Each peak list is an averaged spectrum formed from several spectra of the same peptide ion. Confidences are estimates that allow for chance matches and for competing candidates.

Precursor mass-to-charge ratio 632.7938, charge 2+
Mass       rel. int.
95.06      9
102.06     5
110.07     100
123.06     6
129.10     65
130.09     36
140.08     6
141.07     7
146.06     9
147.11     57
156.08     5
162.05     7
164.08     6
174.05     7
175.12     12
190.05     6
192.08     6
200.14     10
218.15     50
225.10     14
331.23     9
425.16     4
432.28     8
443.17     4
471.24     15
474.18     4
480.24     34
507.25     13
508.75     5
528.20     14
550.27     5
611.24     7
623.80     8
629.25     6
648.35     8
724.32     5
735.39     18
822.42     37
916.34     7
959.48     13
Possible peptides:
1. AW[Trioxidation]HSSSETIAK (0.99)
Calculated mass: 1263.5731 Da
Explained intensity: 76%
Bonds covered: 8 of 10
Protein match: Alkyl hydroperoxide reductase C (ahpC, P0AE08)
Position in protein: 81-91
Taxon: Escherichia coli
Order not shown by the fragments: A1-W2, S6-E7
Annotation: imm E at 102.06 | imm H at 110.07 | y1-H2O at 129.10 | y1-NH3 at 130.09 | y1 at 147.11 | y2-H2O at 200.14 | y2 at 218.15 | internal HS at 225.10 | y3 at 331.23 | b3-H2O at 425.16 | y4 at 432.28 | b3 at 443.17 | y9-H2O²⁺ at 471.24 | y9²⁺ at 480.24 | y6 at 648.35 | y7 at 735.39 | y8 at 822.42 | b8-H2O at 916.34 | y9 at 959.48

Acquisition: The origin of the sample is Escherichia coli. The data were collected using HCD fragmentation.